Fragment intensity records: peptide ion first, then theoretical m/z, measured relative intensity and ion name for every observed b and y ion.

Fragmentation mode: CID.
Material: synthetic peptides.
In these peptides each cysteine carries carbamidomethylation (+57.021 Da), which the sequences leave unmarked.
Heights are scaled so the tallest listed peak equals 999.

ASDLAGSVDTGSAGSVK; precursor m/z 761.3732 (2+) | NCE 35
246.1812 12 y2
274.1034 39 b3
333.2133 44 y3
387.1874 71 b4
390.2347 67 y4
411.2036 1 y9^2+
458.2245 230 b5
461.2718 71 y5
515.2460 81 b6
548.3038 93 y6
568.2831 15 y13^2+
602.2780 121 b7
605.3253 190 y7
624.8251 73 y14^2+
682.3386 49 y15^2+
701.3464 218 b8
706.3730 195 y8
725.8546 7 y16^2+
816.3734 100 b9
821.4000 818 y9
917.4211 96 b10
920.4683 358 y10
974.4425 44 b11
1007.5004 245 y11
1061.4746 27 b12
1064.5219 999 y12
1132.5117 41 b13
1135.5590 390 y13
1189.5331 64 b14
1248.6431 11 y14
1276.5652 32 b15
1363.6699 5 y15
1375.6335 59 b16

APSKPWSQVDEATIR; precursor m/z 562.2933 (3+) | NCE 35
169.0972 49 b2
175.1190 22 y1
195.1290 3 y3^2+
230.6475 4 y4^2+
241.1421 1 b5^2+
256.1292 33 b3
288.2030 53 y2
295.1689 23 y5^2+
334.1818 17 b6^2+
352.6823 36 y6^2+
377.6978 28 b7^2+
384.2242 129 b4
389.2507 177 y3
402.2165 99 y7^2+
441.7271 194 b8^2+
460.2878 298 y4
466.2458 59 y8^2+
481.2769 20 b5
491.2613 341 b9^2+
509.7618 53 y9^2+
548.7747 318 b10^2+
589.3304 277 y5
602.8015 18 y10^2+
613.2960 105 b11^2+
648.8146 88 b12^2+
651.3279 184 y11^2+
667.3562 86 b6
699.3384 38 b13^2+
704.3574 999 y6
715.3754 60 y12^2+
754.3882 128 b7
755.8804 38 b14^2+
758.8914 640 y13^2+
803.4258 363 y7
807.4177 149 y14^2+
882.4468 139 b8
931.4843 20 y8
981.5153 74 b9
1018.5164 9 y9
1096.5422 8 b10
1225.5848 1 b11
1301.6484 5 y11

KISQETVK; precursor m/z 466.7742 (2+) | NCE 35
147.1128 23 y1
229.1421 5 b4^2+
238.6394 2 y4^2+
242.1863 10 b2
246.1812 11 y2
329.2183 7 b3
344.1872 3 b6^2+
346.1847 3 y6^2+
347.2289 23 y3
457.2769 999 b4
476.2715 13 y4
586.3195 18 b5
604.3301 17 y5
687.3672 11 b6
691.3621 181 y6
786.4356 38 b7
804.4462 135 y7

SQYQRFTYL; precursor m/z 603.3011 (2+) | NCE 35
216.0979 133 b2
295.1652 374 y2
332.1641 1 b5^2+
350.1949 1 y5^2+
379.1612 56 b3
396.2129 45 y3
405.6983 11 b6^2+
456.2221 65 b7^2+
495.7558 47 y7^2+
507.2198 55 b4
537.7538 999 b8^2+
543.2813 67 y4
559.7851 10 y8^2+
663.3209 124 b5
699.3824 140 y5
810.3893 163 b6
827.4410 120 y6
911.4370 616 b7
990.5043 385 y7
1074.5004 69 b8
1118.5629 1 y8

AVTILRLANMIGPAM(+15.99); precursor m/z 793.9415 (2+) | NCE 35
237.0903 10 y2
272.1605 2 b3
334.1431 139 y3
384.2605 2 b7^2+
385.2445 2 b4
391.1646 609 y4
476.8005 1 b9^2+
498.3286 6 b5
504.2487 185 y5
542.3208 5 b10^2+
545.2808 3 y10^2+
598.8629 5 b11^2+
601.8228 14 y11^2+
627.3735 12 b12^2+
635.2891 151 y6
654.4297 56 b6
658.3649 33 y12^2+
675.9000 15 b13^2+
708.8887 10 y13^2+
711.4185 42 b14^2+
749.3320 228 y7
758.4229 6 y14^2+
767.5138 45 b7
820.3692 29 y8
838.5509 300 b8
933.4532 45 y9
952.5938 167 b9
1083.6343 264 b10
1089.5543 26 y10
1196.7184 999 b11
1202.6384 14 y11
1253.7399 237 b12
1315.7225 2 y12
1350.7926 1 b13
1416.7701 1 y13
1421.8297 41 b14

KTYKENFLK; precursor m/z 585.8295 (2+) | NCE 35
230.1499 15 b2
260.1969 43 y2
261.1577 21 y4^2+
382.7005 3 b6^2+
389.7265 27 y6^2+
393.2133 52 b3
407.2653 61 y3
456.2347 14 b7^2+
471.2582 30 y7^2+
512.7767 442 b8^2+
521.3082 999 y4
521.7820 999 y8^2+
650.3508 219 y5
764.3937 38 b6
778.4457 200 y6
911.4622 93 b7
941.5091 326 y7
1024.5463 597 b8
1042.5568 594 y8

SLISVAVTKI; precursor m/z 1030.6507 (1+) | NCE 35
314.2074 99 b3
361.2445 185 y3
401.2395 27 b4
460.3130 290 y4
531.3501 290 y5
571.3450 351 b6
630.4185 116 y6
670.4134 318 b7
717.4505 312 y7
771.4611 598 b8
830.5346 273 y8
899.5560 999 b9
943.6187 31 y9

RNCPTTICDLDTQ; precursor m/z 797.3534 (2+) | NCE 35
248.1241 58 y2
271.1513 13 b2
363.1510 48 y3
365.6687 1 b6^2+
422.2107 1 b7^2+
431.1820 90 b3
476.2351 26 y4
502.2260 9 b8^2+
528.2347 8 b4
559.7395 9 b9^2+
591.2620 49 y5
616.2816 30 b10^2+
629.2824 148 b5
673.7950 50 b11^2+
724.3188 305 b12^2+
730.3301 204 b6
751.2927 585 y6
843.4141 999 b7
864.3768 124 y7
965.4244 87 y8
1003.4448 214 b8
1066.4722 3 y9
1118.4717 125 b9
1163.5249 106 y10
1231.5558 348 b10
1323.5555 27 y11
1346.5828 245 b11
1437.5985 1 y12
1447.6304 146 b12

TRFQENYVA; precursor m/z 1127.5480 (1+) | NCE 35
352.1867 10 y3
405.2245 125 b3
466.2296 4 y4
533.2831 133 b4
595.2722 9 y5
662.3256 849 b5
723.3308 25 y6
776.3686 385 b6
870.3992 54 y7
939.4319 531 b7
1026.5004 163 y8
1038.5004 999 b8

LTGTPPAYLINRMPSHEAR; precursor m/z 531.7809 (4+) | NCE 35
171.4240 4 y4^3+
175.1190 18 y1
188.1030 18 y3^2+
200.4347 5 y5^3+
215.1390 222 b2
246.1561 34 y2
256.6324 8 y4^2+
272.1605 17 b3
300.1484 3 y5^2+
328.4995 23 y8^3+
373.2082 112 b4
375.1987 25 y3
404.2085 23 y10^3+
414.1951 13 y7^2+
441.9032 65 y11^3+
470.2609 18 b5
492.2456 15 y8^2+
496.2576 59 y12^3+
512.2576 93 y4
519.9366 86 y13^3+
549.2671 111 y9^2+
552.2876 67 y14^3+
584.6385 74 y15^3+
599.2896 18 y5
605.8091 236 y10^2+
637.3282 999 y17^3+
649.3668 12 b12^2+
662.3511 95 y11^2+
696.3423 43 y6
743.8828 32 y12^2+
763.4134 4 b14^2+
779.4014 16 y13^2+
801.4141 18 b8
827.9277 92 y14^2+
875.4589 5 b16^2+
876.4541 252 y15^2+
914.4982 7 b9
926.9780 10 y16^2+
975.4987 2 b18^2+
983.4839 1 y8
1006.0125 1 y18^2+

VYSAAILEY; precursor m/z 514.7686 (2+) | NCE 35
182.0812 122 y1
263.1390 10 b2
311.1237 16 y2
350.1711 10 b3
421.2082 6 b4
424.2078 999 y3
492.2453 141 b5
537.2919 43 y4
605.3293 703 b6
679.3661 9 y6
718.4134 35 b7
766.3981 7 y7
847.4560 231 b8
929.4615 3 y8

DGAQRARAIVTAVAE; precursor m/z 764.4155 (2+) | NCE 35
219.0975 2 y2
244.0928 2 b3
318.1660 2 y3
372.1514 1 b4
378.1990 3 b7^2+
389.2031 2 y4
465.2744 1 y9^2+
470.2596 7 b9^2+
490.2508 4 y5
519.7938 6 b10^2+
528.2525 11 b5
570.3176 12 b11^2+
589.3192 9 y6
599.2896 9 b6
605.8362 42 b12^2+
642.8727 32 y12^2+
655.3704 59 b13^2+
678.3913 9 y13^2+
690.8890 71 b14^2+
702.4033 5 y7
706.9020 999 y14^2+
755.3907 58 b7
773.4404 1 y8
826.4278 2 b8
929.5414 4 y9
939.5119 5 b9
1000.5786 16 y10
1038.5803 2 b10
1139.6279 2 b11
1156.6797 1 y11
1210.6650 1 b12
1284.7383 1 y12
1309.7335 1 b13
1380.7706 2 b14